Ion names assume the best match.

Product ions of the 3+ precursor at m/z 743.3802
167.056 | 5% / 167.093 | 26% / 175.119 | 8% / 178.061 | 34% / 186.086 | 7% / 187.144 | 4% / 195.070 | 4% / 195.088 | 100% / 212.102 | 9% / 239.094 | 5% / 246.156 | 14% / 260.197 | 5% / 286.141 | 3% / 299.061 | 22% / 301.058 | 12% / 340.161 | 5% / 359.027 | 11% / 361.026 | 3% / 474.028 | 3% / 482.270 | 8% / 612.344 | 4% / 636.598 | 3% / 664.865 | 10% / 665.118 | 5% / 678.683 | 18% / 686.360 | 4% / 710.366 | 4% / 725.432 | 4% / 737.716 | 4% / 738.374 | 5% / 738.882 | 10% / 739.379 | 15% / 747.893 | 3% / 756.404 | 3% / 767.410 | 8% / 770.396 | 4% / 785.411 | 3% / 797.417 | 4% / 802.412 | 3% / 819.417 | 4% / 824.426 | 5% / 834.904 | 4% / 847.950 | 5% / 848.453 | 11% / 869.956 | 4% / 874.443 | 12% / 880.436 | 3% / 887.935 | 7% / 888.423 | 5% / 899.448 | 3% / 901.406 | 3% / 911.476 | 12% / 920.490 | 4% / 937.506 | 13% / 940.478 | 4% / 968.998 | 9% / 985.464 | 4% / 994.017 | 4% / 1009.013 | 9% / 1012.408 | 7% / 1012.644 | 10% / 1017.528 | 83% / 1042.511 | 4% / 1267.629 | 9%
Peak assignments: y2 +LK 260.197 | y7 767.410 | y13^2+ 747.893 | y14^2+ +V 797.417 | y15^2+ +T 847.950 | y17^2+ +NQ 968.998 | y18^2+ +P 1017.528 | y18^3+ 678.683 | b2 +GH 195.088 | y13-H2O^2+ 738.882 | y13-NH3^2+ 739.379 | y18-NH3^2+ 1009.013 | a2 167.093 | PN internal 212.102 | LDG internal 286.141 | PNQ internal 340.161
Assignment: GHPNQTVSQQRLDGFMTALK
Chance of being right: 90%
Modified residues: none
Calculated monoisotopic mass: 2227.1168 Da
Error: +0.9 ppm
Bonds covered: 7 of 19
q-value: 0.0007
Source protein: Transcriptional regulator xylR (xylR, A0A0H3CCI6)
Location: 198-217
Observed mass: 2227.119 Da

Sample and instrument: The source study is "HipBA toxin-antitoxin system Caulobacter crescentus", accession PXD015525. Taxon: Caulobacter vibrioides NA1000. Experimental condition: strain: NA1000; material: cells; genotype: wild type; time: exponential phase; medium: PYE; extract: SCX fraction, IMAC phosphopeptide enrichment. Peptides were generated by digestion with trypsin. The fragmentation method was HCD, and the measurements were made on Q Exactive.